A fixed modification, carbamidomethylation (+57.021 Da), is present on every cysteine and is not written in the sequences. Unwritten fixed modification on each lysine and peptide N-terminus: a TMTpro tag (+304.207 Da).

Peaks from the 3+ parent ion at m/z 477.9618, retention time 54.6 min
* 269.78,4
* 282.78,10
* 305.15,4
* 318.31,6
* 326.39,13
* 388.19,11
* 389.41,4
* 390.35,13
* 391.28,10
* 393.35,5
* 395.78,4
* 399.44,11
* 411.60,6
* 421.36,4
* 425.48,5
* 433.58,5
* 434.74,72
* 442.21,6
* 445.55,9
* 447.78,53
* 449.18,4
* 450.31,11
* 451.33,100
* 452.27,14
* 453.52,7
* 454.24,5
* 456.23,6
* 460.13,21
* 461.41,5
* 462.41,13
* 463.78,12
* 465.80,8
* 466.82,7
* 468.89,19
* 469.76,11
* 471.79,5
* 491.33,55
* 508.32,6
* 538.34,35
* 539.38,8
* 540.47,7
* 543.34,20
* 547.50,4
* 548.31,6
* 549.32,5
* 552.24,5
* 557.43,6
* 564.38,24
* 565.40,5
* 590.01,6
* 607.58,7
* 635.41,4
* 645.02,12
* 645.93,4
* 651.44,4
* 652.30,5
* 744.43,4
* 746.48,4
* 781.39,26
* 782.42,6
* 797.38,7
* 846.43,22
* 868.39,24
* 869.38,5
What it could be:
#1 FISSELK (0.80)
Precursor neutral mass: 1430.864 Da
Peak identities:
y(2) 2+: 282.78
b(5) 2+ or y(5) 2+: 434.74
y(1): 451.33
y(2): 564.38
b(3): 652.30
b(5): 868.39
b(5) M+1: 869.38

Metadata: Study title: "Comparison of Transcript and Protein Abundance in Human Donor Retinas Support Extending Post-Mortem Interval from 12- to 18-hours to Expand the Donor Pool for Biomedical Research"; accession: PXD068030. Sample from Homo sapiens. The digest was prepared with trypsin. Instrument: Orbitrap Eclipse, CID. Fragment tolerance: 0.5 m/z.